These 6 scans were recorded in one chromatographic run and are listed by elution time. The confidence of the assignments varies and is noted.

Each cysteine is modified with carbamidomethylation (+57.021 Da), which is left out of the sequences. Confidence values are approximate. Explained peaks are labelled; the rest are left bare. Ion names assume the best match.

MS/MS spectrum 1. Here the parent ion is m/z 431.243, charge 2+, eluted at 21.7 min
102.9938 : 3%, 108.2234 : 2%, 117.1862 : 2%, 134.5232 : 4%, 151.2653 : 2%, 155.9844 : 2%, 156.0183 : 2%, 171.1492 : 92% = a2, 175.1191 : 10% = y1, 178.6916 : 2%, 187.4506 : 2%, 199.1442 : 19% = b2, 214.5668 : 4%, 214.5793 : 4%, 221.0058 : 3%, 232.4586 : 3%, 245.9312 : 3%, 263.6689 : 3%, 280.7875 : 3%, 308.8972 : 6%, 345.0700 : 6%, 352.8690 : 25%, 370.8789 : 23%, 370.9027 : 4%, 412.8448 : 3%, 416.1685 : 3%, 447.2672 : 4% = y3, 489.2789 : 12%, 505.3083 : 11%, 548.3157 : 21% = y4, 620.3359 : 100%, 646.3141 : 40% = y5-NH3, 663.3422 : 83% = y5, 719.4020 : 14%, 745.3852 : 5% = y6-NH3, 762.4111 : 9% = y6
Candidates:
  VVDTTK[+43.0058]R: probable, 90%

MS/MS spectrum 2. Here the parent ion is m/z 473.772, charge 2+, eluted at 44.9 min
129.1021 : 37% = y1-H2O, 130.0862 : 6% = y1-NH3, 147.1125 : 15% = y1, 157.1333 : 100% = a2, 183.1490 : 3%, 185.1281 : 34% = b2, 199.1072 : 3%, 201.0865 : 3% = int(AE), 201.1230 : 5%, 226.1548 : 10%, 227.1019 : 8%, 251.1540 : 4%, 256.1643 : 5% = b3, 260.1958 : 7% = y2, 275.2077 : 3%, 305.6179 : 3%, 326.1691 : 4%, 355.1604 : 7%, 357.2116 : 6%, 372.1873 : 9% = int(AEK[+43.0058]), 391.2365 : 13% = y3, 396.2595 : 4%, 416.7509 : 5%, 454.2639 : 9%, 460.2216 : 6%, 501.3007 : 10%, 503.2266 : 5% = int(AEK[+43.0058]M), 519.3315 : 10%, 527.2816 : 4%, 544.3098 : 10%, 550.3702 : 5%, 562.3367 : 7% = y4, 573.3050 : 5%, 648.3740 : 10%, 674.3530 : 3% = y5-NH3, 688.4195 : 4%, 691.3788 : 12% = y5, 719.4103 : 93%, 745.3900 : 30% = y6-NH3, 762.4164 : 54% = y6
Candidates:
  ALAEK[+43.0058]MLK: probable, 90%

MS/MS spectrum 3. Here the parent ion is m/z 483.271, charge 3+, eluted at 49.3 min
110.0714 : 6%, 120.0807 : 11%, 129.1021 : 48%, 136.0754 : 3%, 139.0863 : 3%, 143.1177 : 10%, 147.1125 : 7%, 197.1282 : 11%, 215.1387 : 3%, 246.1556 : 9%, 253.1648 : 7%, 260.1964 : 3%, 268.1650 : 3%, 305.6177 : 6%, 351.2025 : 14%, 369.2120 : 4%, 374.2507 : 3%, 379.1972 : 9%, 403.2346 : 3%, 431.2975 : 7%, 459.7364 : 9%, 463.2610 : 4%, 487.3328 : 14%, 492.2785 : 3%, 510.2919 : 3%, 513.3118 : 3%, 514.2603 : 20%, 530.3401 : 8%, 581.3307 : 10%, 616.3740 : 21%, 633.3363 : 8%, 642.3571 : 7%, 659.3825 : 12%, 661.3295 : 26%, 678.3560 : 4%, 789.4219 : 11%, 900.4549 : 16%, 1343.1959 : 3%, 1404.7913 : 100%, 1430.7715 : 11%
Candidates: unassigned

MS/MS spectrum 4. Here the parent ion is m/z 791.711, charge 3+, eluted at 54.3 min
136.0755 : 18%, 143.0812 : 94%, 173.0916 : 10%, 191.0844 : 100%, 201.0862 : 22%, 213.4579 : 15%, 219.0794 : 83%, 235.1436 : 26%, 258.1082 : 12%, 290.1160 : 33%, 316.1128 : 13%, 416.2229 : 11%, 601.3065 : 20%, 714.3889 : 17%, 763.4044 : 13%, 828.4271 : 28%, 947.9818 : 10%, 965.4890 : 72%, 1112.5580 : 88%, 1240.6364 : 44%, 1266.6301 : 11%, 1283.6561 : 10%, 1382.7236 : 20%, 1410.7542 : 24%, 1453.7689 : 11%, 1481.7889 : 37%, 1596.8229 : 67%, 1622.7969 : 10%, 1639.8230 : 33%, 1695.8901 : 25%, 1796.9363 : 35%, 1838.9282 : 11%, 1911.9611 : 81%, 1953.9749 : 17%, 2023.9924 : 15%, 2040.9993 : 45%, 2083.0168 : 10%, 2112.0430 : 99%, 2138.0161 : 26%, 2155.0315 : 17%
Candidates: no reliable match

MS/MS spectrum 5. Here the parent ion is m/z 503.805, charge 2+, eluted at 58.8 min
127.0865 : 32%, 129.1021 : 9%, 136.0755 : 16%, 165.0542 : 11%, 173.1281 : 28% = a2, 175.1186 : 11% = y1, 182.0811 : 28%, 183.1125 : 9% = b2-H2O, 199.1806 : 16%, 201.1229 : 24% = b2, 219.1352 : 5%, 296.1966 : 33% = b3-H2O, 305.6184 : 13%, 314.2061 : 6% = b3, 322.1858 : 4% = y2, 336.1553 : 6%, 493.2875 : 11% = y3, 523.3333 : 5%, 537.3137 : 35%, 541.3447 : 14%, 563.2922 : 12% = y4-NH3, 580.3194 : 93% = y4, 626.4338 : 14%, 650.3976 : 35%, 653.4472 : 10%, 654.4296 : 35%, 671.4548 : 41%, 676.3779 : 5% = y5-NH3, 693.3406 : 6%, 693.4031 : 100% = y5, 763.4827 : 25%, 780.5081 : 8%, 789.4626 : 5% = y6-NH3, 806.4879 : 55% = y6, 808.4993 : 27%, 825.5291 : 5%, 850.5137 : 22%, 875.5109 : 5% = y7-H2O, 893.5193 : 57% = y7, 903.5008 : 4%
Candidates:
  LSLLSK[+43.0058]FR: uncertain, 45%
  ISLLSK[+43.0058]FR: uncertain, 45%
Mass alone cannot separate the I and L versions.

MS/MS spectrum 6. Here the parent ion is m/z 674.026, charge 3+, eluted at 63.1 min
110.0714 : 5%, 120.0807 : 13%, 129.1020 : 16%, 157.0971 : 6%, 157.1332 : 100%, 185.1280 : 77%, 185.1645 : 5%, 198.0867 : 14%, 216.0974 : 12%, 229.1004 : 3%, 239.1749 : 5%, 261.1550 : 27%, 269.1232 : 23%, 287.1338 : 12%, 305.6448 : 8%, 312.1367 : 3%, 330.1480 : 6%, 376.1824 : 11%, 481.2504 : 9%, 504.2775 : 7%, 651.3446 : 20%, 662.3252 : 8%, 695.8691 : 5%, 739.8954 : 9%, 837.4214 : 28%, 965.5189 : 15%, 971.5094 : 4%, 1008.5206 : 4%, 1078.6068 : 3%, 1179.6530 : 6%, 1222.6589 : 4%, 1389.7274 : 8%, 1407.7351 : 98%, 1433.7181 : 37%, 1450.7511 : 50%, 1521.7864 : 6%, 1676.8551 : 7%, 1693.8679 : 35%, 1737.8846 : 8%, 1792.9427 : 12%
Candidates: no confident match

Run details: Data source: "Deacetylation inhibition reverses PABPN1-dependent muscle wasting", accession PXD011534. This one is from Mus musculus. The study asks how reduced PABPN1 levels cause muscle wasting by comparing proteome and acetylome of mouse muscles expressing shRNA against PABPN1 with control muscles. Acetylated peptides were enriched with anti-acetyl-lysine beads and analysed alongside total proteomes. Recorded for this sample: genotype: PABPN1 knockdown (shRNA); extract: acetyl-lysine peptide enrichment. The enzyme used for digestion was trypsin. Instrument | Q Exactive.